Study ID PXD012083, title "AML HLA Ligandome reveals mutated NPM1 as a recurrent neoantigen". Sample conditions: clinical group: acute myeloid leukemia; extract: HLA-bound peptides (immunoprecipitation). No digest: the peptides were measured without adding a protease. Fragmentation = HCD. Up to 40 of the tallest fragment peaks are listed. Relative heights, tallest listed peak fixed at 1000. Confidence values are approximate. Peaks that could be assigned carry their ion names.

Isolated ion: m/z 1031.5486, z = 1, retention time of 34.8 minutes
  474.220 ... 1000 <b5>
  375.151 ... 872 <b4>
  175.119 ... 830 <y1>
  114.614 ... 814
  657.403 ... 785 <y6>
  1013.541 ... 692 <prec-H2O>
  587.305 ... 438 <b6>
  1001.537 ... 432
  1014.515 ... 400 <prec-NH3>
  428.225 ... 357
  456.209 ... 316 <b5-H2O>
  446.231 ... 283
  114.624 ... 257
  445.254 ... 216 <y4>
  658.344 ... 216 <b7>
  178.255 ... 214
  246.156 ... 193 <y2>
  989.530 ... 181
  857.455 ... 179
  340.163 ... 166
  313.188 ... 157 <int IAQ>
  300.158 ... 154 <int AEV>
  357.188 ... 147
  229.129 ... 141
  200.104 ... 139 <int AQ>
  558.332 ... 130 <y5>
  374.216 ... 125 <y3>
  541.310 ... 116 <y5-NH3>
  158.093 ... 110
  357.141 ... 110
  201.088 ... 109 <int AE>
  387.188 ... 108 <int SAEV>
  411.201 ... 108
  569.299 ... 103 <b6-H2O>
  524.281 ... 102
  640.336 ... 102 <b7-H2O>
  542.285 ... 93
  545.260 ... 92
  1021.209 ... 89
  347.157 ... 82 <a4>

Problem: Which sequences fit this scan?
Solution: SSAEVIAQAR, firm, 99%

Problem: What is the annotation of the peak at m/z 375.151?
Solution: At m/z 375.151 the ion is b4, which denotes the first 4 residues (SSAE), charge 1+.

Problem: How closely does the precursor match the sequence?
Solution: Error in ppm: +0.6 (calculated m/z 1031.5480).